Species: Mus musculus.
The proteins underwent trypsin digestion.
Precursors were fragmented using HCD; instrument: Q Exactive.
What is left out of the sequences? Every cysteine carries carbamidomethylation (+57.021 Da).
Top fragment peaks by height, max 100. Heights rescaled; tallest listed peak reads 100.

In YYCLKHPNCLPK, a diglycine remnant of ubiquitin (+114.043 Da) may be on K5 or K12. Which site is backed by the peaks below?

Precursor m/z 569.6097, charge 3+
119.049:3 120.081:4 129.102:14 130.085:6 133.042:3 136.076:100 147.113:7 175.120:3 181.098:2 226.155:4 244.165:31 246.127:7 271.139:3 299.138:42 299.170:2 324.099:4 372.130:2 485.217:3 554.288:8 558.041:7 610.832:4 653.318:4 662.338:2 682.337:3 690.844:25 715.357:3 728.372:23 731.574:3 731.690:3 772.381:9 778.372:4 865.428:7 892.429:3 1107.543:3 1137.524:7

Supporting ion data: y2 at 244.165, y6 at 728.372 and y7 at 865.428. Fit: K5, not K12. Result: site K5, YYCLK[+114.0429]HPNCLPK.

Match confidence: high, 99%
What each peak is:
| m/z | ion |
|---|---|
| 147.113 | y1 |
| 244.165 | y2 |
| 728.372 | y6 |
| 865.428 | y7 |
| 554.288 | y8++ |
| 610.832 | y9++ |
| 690.844 | y10++ |
| 772.381 | y11++ |
| 129.102 | y1-H2O |
| 130.085 | y1-NH3 |
| 226.155 | y2-H2O |
| 682.337 | y10-NH3++ |
| 299.138 | a2 |
| 324.099 | int(YC) |
| 372.130 | int(PNC) |
| 485.217 | int(PNCL) |
| 653.318 | int(CLK[+114.0429]H) |
| 133.042 | immonium C(cam) |
| 136.076 | immonium Y |